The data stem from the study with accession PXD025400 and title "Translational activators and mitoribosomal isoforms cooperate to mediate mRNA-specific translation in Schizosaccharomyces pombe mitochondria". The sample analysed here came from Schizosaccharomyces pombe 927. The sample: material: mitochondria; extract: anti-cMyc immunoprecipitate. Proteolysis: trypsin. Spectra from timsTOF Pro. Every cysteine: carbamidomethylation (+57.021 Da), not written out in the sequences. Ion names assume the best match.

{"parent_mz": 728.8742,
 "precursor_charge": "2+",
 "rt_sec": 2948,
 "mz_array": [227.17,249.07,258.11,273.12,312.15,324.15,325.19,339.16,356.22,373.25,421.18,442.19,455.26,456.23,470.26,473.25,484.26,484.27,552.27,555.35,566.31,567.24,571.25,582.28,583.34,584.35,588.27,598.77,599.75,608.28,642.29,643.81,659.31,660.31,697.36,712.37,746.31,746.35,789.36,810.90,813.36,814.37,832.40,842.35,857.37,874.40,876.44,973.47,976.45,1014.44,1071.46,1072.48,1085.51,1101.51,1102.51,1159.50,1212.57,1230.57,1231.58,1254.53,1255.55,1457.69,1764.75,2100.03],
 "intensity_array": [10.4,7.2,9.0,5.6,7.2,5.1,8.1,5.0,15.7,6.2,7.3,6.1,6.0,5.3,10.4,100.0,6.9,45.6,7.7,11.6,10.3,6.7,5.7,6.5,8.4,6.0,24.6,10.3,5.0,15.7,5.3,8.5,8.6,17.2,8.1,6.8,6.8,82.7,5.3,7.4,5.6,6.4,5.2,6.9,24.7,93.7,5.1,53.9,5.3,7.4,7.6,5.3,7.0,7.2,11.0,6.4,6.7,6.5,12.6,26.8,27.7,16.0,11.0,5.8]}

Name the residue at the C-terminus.
Arginine, written R.

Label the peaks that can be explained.
- 258.11: int(EQ)
- 356.22: b3
- 456.23: y4-NH3
- 470.26: int(LEQV)
- 473.25: y4
- 484.27: b4
- 555.35: a5
- 566.31: b5-NH3
- 571.25: y5-NH3
- 583.34: b5
- 588.27: y5
- 642.29: y6-NH3
- 659.31: y6
- 746.35: y7
- 857.37: y8-NH3
- 874.40: y8
- 973.47: y9
- 1101.51: y10
- 1212.57: y11-H2O
- 1230.57: y11

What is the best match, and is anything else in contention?
1. LLEQVQSADPNSR - very strong, 99%

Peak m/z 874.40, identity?
m/z 874.40 is assigned as y8, that is, the last 8 residues (QSADPNSR), charge 1+.

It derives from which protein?
Importin subunit beta-5 (kap114, Q10297), residues 9 to 21.

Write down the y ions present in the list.
y4, y5, y6, y7, y8, y9, y10 and y11.

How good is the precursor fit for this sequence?
Against the calculated m/z of 728.8732, the error is +1.4 ppm.